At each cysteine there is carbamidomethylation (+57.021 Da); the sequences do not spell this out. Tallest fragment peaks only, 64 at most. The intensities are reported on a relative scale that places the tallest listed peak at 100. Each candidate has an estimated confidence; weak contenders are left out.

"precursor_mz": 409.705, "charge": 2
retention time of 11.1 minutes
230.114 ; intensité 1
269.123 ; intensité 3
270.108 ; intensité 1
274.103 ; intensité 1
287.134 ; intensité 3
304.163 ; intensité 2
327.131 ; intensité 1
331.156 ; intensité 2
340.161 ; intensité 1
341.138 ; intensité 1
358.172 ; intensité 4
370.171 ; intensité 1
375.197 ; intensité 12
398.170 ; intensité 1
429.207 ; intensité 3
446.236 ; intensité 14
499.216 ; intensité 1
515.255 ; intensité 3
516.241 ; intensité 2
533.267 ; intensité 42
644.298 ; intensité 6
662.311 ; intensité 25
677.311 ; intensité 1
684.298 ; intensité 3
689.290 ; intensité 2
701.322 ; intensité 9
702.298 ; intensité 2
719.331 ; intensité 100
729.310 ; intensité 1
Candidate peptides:
1) VGESAAER | very strong, 99%
Chemical formula: C32H55N11O14 | Matched intensity: 91% | Bonds covered: 7 of 7 | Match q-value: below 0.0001 | Protein's organism: Caulobacter vibrioides
Assignments: 230.11: internal SAA, 274.10: internal GES, 287.13: y2-NH3, 304.16: y2, 358.17: y3-NH3, 375.20: y3, 429.21: y4-NH3, 446.24: y4, 515.26: b6, 516.24: y5-NH3, 533.27: y5, 644.30: b7, 662.31: y6, 701.32: y7-H2O, 702.30: y7-NH3, 719.33: y7

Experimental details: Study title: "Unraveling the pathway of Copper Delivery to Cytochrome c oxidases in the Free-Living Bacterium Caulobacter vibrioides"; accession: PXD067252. Organism(s): Caulobacter vibrioides NA1000. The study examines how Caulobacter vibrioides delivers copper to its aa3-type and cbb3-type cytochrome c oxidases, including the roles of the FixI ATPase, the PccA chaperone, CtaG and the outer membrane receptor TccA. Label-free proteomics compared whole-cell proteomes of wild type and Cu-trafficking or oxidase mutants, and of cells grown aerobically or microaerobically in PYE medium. Sample conditions: strain: NA1000; material: whole cells. Peptides were produced with trypsin as the protease. Acquisition was done on timsTOF Pro.